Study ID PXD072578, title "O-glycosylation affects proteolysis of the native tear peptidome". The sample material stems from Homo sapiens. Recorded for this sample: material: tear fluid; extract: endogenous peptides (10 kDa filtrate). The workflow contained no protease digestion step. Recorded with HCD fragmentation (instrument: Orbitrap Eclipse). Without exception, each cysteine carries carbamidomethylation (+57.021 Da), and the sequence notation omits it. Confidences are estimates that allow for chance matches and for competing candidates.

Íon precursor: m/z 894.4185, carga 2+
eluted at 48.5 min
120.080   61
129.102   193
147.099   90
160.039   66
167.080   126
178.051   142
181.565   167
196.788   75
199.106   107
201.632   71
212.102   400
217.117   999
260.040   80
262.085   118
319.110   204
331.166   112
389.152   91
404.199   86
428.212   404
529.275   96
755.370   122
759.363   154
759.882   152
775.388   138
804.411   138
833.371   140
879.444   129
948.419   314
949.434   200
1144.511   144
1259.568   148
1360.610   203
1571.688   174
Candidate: TCGIKCLDPVDTPNPT (90%)
Modified residues: only the fixed ones | Formula: C74H122N20O27S2 | Calculated monoisotopic mass: 1786.8230 Da | Precursor mass error: -0.3 ppm | Protein's organism: Homo sapiens | Measured neutral mass: 1786.822 Da
Peaks accounted for: y2-18 (199.11) | internal PN (212.10) | y2 (217.12) | b2 (262.09) | b3 (319.11) | y3 (331.17) | y4 (428.21) | y14-17^2+ (755.37) | b8 (948.42) | b11 (1259.57) | b12 (1360.61) | b14 (1571.69)